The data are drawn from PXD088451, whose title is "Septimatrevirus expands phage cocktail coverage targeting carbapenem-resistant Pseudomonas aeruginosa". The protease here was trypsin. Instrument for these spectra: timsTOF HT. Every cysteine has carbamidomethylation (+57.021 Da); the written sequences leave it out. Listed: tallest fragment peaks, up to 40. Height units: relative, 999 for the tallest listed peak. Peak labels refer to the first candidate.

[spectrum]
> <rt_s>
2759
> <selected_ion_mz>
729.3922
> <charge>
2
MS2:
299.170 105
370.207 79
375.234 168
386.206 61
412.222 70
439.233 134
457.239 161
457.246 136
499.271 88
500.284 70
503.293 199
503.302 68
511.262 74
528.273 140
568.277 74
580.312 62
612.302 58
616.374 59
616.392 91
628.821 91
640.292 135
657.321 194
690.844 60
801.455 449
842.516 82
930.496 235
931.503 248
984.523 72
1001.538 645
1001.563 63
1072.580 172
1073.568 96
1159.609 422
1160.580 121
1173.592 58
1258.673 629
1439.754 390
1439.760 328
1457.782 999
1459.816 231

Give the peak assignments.
375.234 y_3 +TVR | 503.293 y_4 +Q | 616.374 y_5 +L | 801.455 y_7 +AN | 930.496 y_8 +E | 1001.538 y_9 +A | 1072.580 y_10 +A | 1159.609 y_11 +S | 580.312 y_11++ | 1258.673 y_12 +V | 299.170 b_3 +AQV | 386.206 b_4 +S | 457.239 b_5 +A | 528.273 b_6 +A | 657.321 b_7 +E | 984.523 y_9-NH3 | 439.233 b_5-H2O | 640.292 b_7-NH3 | 500.284 a_6 | 931.503 y_8 isotope

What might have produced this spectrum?
AQVSAAEANLQTVR, probability 0.99